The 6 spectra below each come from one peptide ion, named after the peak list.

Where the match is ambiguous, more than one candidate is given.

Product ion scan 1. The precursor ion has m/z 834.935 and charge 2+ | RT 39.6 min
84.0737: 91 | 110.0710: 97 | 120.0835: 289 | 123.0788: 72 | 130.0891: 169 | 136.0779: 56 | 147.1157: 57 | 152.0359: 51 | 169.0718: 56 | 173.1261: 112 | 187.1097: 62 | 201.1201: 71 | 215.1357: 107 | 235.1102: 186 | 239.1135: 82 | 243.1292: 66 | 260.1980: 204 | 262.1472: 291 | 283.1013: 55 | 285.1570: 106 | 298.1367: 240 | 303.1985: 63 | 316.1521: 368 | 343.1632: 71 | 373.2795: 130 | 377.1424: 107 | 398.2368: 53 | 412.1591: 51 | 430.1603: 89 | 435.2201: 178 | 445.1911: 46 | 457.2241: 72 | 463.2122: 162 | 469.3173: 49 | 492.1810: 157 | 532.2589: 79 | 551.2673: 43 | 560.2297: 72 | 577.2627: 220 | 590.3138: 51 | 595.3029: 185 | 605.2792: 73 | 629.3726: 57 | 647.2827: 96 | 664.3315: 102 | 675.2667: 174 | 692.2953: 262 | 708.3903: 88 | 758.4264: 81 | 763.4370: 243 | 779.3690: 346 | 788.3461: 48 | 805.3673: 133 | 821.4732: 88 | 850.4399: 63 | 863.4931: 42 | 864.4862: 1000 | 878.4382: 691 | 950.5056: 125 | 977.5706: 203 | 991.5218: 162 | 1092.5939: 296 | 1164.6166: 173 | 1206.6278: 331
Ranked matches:
- LSDFNDITNM(+31.99)LLLK	strong
Theoretical neutral mass: 1667.8440 Da
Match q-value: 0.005
Taxon: Homo sapiens
Order not fixed by the main ion series: L1-S2, N9-L11
Identified fragments: 120.0835 = Imm-F, 147.1157 = y1, 173.1261 = a2, 201.1201 = b2, 260.1980 = y2, 298.1367 = b3-H2O, 316.1521 = b3, 343.1632 = int(NDI), 373.2795 = y3, 377.1424 = int(DFN), 435.2201 = a4, 463.2122 = b4, 560.2297 = b5-NH3, 577.2627 = b5, 595.3029 = y10-NH3(2+), 675.2667 = b6-NH3, 692.2953 = b6, 763.4370 = y6, 788.3461 = b7-NH3, 805.3673 = b7, 864.4862 = y7, 977.5706 = y8, 1092.5939 = y9, 1206.6278 = y10

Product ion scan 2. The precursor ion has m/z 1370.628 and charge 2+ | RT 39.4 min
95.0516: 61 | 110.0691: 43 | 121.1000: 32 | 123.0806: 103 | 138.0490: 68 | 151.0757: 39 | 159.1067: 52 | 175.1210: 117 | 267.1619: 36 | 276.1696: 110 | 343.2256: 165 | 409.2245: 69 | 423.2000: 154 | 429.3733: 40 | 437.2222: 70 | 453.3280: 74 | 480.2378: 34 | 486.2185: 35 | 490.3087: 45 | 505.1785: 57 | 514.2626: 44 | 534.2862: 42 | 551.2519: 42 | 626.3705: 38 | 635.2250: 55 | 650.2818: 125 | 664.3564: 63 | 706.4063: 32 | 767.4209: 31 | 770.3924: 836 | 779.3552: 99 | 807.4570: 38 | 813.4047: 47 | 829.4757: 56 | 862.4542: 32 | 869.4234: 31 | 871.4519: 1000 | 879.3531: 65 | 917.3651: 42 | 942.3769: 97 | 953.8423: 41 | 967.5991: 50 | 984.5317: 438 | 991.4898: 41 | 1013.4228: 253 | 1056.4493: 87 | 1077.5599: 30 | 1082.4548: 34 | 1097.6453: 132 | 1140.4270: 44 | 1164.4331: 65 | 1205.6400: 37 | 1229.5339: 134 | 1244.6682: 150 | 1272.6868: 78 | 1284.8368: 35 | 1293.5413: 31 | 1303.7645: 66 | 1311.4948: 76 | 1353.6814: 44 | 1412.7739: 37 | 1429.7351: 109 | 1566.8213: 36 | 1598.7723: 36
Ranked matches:
- FGSTQEYEAC(+47.98)FGQFILTPHIM(+15.99)TR	strong
Theoretical neutral mass: 2739.2309 Da
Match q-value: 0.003
Taxon: Homo sapiens
Order not fixed by the main ion series: F1-E6, Y7-E8, G12-Q13, F14-I15, P18-I20
Identified fragments: 110.0691 = Imm-H, 175.1210 = y1, 276.1696 = y2, 423.2000 = y3, 650.2818 = b6, 770.3924 = y6, 871.4519 = y7, 942.3769 = b8, 984.5317 = y8, 1013.4228 = b9, 1164.4331 = b10, 1244.6682 = y10, 1311.4948 = b11, 1429.7351 = y12

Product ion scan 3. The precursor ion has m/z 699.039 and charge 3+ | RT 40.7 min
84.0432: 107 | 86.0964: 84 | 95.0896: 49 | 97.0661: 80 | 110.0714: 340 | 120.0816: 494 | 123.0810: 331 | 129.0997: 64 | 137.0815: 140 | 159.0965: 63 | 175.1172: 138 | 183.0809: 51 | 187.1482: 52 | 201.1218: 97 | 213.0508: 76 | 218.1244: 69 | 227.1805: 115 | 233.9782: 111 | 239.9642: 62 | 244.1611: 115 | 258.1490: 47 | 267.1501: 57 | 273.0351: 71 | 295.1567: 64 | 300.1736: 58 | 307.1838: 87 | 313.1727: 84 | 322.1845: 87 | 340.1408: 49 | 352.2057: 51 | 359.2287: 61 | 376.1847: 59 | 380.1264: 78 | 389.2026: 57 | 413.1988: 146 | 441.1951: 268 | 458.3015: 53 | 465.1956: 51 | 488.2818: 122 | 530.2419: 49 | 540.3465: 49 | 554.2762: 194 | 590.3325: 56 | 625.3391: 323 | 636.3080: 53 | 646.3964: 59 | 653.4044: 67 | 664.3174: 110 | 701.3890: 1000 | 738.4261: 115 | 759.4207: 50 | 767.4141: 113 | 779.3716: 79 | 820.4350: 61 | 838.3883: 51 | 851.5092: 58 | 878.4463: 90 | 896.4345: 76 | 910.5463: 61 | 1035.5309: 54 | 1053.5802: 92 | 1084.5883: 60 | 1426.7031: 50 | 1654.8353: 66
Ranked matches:
- TCVHIAAAAGFSDIIHELAR	strong
Theoretical neutral mass: 2094.0680 Da
Taxon: Homo sapiens
Order not fixed by the main ion series: T1-H4, A6-F11, S12-D13, E17-A19
Identified fragments: 84.0432 = Imm-E-H2O, 86.0964 = Imm-L/I, 110.0714 = Imm-H, 120.0816 = Imm-F, 175.1172 = y1, 313.1727 = y5(2+), 322.1845 = int(HIA), 340.1408 = int(CVH), 413.1988 = a4, 441.1951 = b4, 488.2818 = y4, 554.2762 = b5, 625.3391 = y5, 738.4261 = y6, 851.5092 = y7, 1053.5802 = y9

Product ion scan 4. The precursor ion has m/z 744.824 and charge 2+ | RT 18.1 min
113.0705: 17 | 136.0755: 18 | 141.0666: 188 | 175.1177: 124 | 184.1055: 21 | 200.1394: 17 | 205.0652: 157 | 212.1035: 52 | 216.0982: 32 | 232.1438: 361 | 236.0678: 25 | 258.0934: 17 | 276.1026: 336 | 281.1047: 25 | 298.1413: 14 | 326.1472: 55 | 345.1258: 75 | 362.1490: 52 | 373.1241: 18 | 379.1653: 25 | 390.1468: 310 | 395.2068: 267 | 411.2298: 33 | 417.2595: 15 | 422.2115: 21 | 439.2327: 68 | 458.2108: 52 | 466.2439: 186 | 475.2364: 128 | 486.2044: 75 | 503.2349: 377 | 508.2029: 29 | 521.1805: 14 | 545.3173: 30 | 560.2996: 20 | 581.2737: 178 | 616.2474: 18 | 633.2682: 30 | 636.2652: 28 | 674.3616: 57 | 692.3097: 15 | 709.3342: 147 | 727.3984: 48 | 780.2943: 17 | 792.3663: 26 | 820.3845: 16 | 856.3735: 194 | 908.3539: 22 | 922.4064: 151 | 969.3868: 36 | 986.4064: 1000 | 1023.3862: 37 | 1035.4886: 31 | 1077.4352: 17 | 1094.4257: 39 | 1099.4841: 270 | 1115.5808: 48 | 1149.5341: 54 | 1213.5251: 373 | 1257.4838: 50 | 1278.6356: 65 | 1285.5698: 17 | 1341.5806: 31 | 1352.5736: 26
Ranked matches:
- M(+15.99)GANINM(+31.99)QDAYGR	strong
Theoretical neutral mass: 1487.6133 Da
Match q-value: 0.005
Taxon: Homo sapiens
Order not fixed by the main ion series: N6-M7
Identified fragments: 136.0755 = Imm-Y, 141.0666 = b2-CH4SO, 175.1177 = y1, 205.0652 = b2, 212.1035 = b3-CH4SO, 232.1438 = y2, 258.0934 = b3-H2O, 276.1026 = b3, 326.1472 = b4-CH4SO, 362.1490 = a4, 373.1241 = b4-NH3, 390.1468 = b4, 395.2068 = y3, 439.2327 = b5-CH4SO, 466.2439 = y4, 475.2364 = a5, 486.2044 = b5-NH3, 503.2349 = b5, 581.2737 = y5, 692.3097 = y6-NH3, 709.3342 = y6, 780.2943 = b7, 908.3539 = b8, 969.3868 = y8-NH3, 986.4064 = y8, 1023.3862 = b9, 1094.4257 = b10, 1099.4841 = y9, 1213.5251 = y10, 1257.4838 = b11, 1341.5806 = y12

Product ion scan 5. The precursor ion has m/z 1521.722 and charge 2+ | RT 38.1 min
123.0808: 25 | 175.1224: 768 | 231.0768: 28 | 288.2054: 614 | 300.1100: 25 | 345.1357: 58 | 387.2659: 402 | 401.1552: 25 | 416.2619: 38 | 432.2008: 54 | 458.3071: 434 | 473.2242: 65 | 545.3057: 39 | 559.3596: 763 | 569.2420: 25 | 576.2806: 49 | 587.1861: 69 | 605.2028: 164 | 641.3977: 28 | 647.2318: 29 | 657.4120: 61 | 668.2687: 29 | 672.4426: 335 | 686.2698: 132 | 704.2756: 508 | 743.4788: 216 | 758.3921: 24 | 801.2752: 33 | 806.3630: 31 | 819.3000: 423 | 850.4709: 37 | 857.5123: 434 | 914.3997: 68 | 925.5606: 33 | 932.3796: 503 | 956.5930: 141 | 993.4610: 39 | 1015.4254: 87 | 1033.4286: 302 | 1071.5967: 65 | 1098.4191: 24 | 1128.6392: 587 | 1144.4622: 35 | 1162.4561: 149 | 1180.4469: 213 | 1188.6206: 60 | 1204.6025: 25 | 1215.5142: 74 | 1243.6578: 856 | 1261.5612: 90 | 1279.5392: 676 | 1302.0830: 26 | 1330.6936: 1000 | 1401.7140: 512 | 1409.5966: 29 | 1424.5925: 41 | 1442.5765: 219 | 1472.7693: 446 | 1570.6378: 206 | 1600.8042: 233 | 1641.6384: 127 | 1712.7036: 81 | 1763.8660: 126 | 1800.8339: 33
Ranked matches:
- GDSSEEVDLTM(+15.99)VYQAASN(+0.98)GDVNALTAVIR	very strong
Theoretical neutral mass: 3041.4135 Da
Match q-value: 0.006
Taxon: Homo sapiens
Order not fixed by the main ion series: G1-E6
Identified fragments: 175.1224 = y1, 288.2054 = y2, 387.2659 = y3, 458.3071 = y4, 559.3596 = y5, 587.1861 = b6-H2O, 605.2028 = b6, 672.4426 = y6, 686.2698 = b7-H2O, 704.2756 = b7, 743.4788 = y7, 801.2752 = b8-H2O, 819.3000 = b8, 857.5123 = y8, 932.3796 = b9, 956.5930 = y9, 1015.4254 = b10-H2O, 1033.4286 = b10, 1071.5967 = y10, 1128.6392 = y11, 1162.4561 = b11-H2O, 1180.4469 = b11, 1243.6578 = y12, 1279.5392 = b12, 1330.6936 = y13, 1401.7140 = y14, 1424.5925 = b13-H2O, 1442.5765 = b13, 1472.7693 = y15, 1570.6378 = b14, 1600.8042 = y16, 1712.7036 = b16, 1763.8660 = y17

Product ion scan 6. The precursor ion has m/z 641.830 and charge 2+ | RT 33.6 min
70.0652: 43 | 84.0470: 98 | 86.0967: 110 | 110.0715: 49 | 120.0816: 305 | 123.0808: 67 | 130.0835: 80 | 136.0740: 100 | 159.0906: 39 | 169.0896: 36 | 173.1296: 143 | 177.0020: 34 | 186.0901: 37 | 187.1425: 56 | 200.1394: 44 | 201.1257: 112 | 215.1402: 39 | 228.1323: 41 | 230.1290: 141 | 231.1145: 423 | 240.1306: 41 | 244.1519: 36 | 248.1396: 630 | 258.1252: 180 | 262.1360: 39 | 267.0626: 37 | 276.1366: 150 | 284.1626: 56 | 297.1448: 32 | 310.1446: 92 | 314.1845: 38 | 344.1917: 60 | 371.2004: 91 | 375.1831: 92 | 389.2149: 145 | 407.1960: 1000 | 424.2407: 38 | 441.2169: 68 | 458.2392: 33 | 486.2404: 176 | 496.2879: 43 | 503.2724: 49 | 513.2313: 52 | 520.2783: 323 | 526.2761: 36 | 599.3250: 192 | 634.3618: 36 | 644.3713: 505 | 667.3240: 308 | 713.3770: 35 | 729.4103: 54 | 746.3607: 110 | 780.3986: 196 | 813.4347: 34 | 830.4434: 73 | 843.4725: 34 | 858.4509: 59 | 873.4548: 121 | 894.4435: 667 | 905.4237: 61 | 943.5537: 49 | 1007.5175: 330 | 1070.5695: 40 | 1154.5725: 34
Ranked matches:
- QFINLM(+15.99)LPM(+31.99)K	strong
Theoretical neutral mass: 1281.6461 Da
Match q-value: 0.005
Taxon: Homo sapiens
Order not fixed by the main ion series: M9-K10
Identified fragments: 70.0652 = Imm-P, 86.0967 = Imm-L/I, 120.0816 = Imm-F, 200.1394 = int(IN-CO), 228.1323 = int(IN), 248.1396 = a2, 258.1252 = b2-H2O, 276.1366 = b2, 310.1446 = y2, 371.2004 = b3-H2O, 389.2149 = b3, 407.1960 = y3, 486.2404 = b4-NH3, 520.2783 = y4, 599.3250 = b5-NH3, 667.3240 = y5, 746.3607 = b6-NH3, 780.3986 = y6, 830.4434 = y7-CH4SO, 858.4509 = b7-H2O, 894.4435 = y7, 1007.5175 = y8, 1154.5725 = y9

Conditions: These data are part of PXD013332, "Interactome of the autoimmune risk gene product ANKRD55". Sample: Homo sapiens. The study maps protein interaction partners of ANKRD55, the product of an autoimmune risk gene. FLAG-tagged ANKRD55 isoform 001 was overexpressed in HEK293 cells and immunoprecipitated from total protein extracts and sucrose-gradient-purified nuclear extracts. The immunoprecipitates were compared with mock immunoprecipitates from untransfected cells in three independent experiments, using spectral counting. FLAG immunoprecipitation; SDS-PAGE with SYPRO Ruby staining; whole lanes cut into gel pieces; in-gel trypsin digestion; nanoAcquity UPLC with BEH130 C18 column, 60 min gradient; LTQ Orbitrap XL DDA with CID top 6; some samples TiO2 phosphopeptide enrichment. Experimental condition: strain: HEK293; material: cells; genotype: overexpression of FLAG-ANKRD55 isoform 001; extract: total protein extract, FLAG immunoprecipitate; method: nanoLC-MS/MS, LTQ Orbitrap XL, DDA CID. Proteolysis: trypsin. MS/MS fragmentation: CID.